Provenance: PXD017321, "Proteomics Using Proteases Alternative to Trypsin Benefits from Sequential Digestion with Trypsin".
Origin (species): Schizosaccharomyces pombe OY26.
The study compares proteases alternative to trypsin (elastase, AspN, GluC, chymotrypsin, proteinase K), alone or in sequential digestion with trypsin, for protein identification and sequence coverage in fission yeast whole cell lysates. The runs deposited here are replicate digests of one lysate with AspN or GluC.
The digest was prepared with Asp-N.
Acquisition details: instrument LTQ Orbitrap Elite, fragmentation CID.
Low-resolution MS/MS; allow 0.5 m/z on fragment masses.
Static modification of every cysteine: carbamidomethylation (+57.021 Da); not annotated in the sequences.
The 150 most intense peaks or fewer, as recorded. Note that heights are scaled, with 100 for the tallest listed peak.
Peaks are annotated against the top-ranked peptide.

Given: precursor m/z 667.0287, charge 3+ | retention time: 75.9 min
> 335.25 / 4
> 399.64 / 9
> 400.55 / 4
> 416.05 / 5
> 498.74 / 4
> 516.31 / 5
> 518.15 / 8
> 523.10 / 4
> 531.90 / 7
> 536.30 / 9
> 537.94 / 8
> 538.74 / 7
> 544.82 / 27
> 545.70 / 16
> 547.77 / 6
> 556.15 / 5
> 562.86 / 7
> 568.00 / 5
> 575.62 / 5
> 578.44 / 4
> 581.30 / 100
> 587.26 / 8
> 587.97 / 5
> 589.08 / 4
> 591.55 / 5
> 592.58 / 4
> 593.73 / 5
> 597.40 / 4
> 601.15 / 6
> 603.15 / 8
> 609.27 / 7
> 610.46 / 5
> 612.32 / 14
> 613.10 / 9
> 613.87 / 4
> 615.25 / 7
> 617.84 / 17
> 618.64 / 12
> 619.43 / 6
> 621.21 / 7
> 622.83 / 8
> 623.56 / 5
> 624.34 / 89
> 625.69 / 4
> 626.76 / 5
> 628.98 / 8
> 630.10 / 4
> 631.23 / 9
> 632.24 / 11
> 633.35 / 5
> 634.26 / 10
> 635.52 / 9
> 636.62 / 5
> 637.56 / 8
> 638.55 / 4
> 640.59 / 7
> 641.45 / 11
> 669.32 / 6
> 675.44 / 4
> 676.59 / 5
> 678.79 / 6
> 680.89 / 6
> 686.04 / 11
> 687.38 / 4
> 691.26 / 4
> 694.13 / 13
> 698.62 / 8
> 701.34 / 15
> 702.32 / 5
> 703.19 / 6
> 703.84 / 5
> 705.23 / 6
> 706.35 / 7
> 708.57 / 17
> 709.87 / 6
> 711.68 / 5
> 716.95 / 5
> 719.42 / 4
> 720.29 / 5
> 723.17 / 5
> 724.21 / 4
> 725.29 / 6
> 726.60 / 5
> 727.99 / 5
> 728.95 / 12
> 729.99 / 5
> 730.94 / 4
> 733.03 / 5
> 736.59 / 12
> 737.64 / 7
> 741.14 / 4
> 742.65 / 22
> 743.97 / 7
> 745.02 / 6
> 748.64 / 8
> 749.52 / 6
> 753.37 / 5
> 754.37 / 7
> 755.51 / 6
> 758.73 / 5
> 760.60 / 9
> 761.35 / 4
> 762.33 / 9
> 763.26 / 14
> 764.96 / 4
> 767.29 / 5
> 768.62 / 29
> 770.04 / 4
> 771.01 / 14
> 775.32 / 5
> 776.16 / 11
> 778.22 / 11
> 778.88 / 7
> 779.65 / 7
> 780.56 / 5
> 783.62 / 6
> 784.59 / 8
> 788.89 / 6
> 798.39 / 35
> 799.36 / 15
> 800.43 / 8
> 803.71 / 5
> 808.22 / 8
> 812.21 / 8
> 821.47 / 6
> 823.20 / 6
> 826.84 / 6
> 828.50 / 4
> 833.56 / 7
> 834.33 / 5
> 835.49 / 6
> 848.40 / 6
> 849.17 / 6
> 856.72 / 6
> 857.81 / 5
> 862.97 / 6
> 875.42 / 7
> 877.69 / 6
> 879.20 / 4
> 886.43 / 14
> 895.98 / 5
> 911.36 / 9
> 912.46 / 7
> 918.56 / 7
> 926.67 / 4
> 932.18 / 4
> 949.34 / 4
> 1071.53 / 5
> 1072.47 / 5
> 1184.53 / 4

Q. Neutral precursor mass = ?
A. The calculation (m/z − 1.00728) × 3 returns 1998.064 Da.

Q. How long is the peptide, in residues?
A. Peptide length = 17 residues.

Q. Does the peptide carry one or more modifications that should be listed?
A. Yes. Reportable: acetylation on the N-terminus.

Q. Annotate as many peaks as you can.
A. 701.34 [y6]; 798.39 [y7 +P]; 399.64 [y7^2+]; 911.36 [y8 +I]; 686.04 [y12^2+]; 742.65 [y13^2+ +L]; 581.30 [y15^3+ +TR]; 624.34 [y16^3+ +E]; 516.31 [b4]; 875.42 [b7 +LFV]; 544.82 [b9^2+ +GR]; 762.33 [b13^2+]; 612.32 [y11^2+ or b5-17]; 702.32 [y6 isotope]; 799.36 [y7 isotope]

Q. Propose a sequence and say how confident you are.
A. [Acetyl]-SETRLFVGRIPPQATRE (0.99)

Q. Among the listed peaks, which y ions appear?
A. y6, y7, y8, y12, y13, y15 and y16.